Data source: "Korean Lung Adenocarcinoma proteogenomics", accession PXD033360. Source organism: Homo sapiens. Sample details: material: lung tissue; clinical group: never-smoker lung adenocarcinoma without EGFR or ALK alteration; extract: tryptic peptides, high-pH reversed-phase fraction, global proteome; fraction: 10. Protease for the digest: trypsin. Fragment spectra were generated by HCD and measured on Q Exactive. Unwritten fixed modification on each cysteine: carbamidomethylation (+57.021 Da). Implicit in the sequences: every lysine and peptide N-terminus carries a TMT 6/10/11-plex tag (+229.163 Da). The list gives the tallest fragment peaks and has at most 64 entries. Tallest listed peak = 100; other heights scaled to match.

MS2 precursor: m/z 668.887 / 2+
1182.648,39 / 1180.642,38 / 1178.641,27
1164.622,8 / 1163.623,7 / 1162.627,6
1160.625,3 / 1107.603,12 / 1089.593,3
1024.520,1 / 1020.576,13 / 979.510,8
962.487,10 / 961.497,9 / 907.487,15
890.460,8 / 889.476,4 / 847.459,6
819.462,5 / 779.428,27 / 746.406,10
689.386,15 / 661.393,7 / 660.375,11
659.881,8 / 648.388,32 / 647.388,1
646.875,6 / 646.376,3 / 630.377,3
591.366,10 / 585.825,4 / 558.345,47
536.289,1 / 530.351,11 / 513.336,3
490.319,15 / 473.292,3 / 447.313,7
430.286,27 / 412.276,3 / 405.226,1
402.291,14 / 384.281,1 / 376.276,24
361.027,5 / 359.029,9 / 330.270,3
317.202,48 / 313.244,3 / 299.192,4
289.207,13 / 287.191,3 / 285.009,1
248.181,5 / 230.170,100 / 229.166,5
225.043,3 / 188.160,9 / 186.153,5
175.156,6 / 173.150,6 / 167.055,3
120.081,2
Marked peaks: 376.276 y1 +K | 490.319 y2 +N | 591.366 y3 +T | 648.388 y4 +G | 779.428 y5 +M | 907.487 y6 +Q | 1020.576 y7 +L | 317.202 b1 +S | 430.286 b2 +L | 558.345 b3 +Q | 689.386 b4 +M | 746.406 b5 +G | 847.459 b6 +T | 961.497 b7 +N | 473.292 y2-NH3 | 630.377 y4-H2O | 889.476 y6-H2O | 890.460 y6-NH3 | 412.276 b2-H2O | 289.207 a1 | 402.291 a2 | 530.351 a3 | 661.393 a4 | 819.462 a6 | 659.881 p-H2O 2+ | 660.375 p-NH3 2+ | 230.170 cleaved tag
Interpretation: SLQMGTNK
Assignment confidence: 0.99
PTMs: only the fixed ones
Monoisotopic mass: 1335.7586 Da
Backbone bonds with an ion: 7 of 7
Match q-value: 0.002
Observed mass: 1335.759 Da
Order taken from the database: none